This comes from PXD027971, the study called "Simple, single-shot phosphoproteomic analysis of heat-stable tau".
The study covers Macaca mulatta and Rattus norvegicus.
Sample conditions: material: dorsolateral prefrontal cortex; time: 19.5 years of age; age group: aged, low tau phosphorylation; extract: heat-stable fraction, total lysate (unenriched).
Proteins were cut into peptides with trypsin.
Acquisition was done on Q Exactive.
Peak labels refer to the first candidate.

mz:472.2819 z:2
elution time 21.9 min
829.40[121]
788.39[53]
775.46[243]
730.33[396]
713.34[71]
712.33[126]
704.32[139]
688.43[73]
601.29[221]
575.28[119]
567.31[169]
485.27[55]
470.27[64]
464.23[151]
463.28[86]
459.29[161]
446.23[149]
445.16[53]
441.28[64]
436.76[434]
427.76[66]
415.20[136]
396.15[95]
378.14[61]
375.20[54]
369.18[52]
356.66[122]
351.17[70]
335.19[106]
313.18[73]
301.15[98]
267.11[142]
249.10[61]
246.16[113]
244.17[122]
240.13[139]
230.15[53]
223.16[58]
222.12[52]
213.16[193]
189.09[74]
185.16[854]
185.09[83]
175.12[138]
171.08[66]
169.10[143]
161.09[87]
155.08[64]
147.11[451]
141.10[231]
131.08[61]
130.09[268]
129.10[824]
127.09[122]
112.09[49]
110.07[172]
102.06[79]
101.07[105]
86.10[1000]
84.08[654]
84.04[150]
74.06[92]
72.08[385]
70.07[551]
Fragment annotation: 129.10 -> y1-H2O, 84.08 -> imm(K-NH3), 70.07 -> imm(P), 147.11 -> y1, 436.76 -> y8++, 130.09 -> y1-NH3, 775.46 -> y7, 141.10 -> a2, 459.29 -> y4, 169.10 -> b2, 74.06 -> imm(T), 463.28 -> precursor-H2O++, 688.43 -> y6, 313.18 -> int(KPS), 427.76 -> y8-H2O++, 441.28 -> y4-H2O, 485.27 -> b5, 230.15 -> y4++
Potential peptides:
1) APSTKPSKK [0.99]
Modifications: none | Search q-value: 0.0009 | Protein: BM88 antigen (EGK_05829, A0A8J8Y4J7) | Neutral mass: 942.549 Da
Probable co-eluting peptide: LVEHESTK, charge 2, m/z 471.75; its peaks: 213.16 -> b2, 335.19 -> y3, 464.23 -> y4, 601.29 -> y5, 730.33 -> y6, 829.40 -> y7